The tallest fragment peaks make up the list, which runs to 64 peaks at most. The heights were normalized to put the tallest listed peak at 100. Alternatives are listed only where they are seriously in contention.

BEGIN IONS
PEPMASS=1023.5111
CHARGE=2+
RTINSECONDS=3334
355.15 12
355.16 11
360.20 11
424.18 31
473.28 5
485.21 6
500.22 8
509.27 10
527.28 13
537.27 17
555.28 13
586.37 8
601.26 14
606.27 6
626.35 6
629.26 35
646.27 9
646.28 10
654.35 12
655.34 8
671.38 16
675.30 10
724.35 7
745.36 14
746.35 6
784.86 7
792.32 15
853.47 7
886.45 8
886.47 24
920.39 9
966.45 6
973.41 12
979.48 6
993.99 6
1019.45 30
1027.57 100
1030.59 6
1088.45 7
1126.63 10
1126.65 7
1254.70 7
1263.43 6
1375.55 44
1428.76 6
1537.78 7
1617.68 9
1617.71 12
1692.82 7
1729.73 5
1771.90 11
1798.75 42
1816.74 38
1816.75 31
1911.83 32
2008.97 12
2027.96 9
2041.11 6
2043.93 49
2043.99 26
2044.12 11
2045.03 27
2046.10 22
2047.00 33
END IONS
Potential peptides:
1. (pyro)-QYPAGEYQVPC(cam)ALIIGQR (confidence 90%)
Modified residues: cyclisation to pyroglutamate on the N-terminus and carbamidomethylation on C11; Calculated monoisotopic mass: 2045.0040 Da; Precursor error: +1.8 ppm; Explained intensity: 30%; Order not shown by the fragments: Q1-Y2, P3-E6, P10-L13, G16-R18
Fragment matches: int(PAGE) 355.16, y(3) 360.20, y(4) 473.28, y(5) 586.37, a(6) 601.26, b(6) 629.26, int(PAGEYQ) 646.28, b(7) 792.32, y(16)^2 886.47, b(8) 920.39, b(9) 1019.45, y(9) 1027.57, y(10) 1126.63, y(11) 1254.70, y(16) 1771.90

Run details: The sample analysed here came from Chryseobacterium nematophagum. Protein digestion was performed with trypsin. These spectra were measured on timsTOF HT.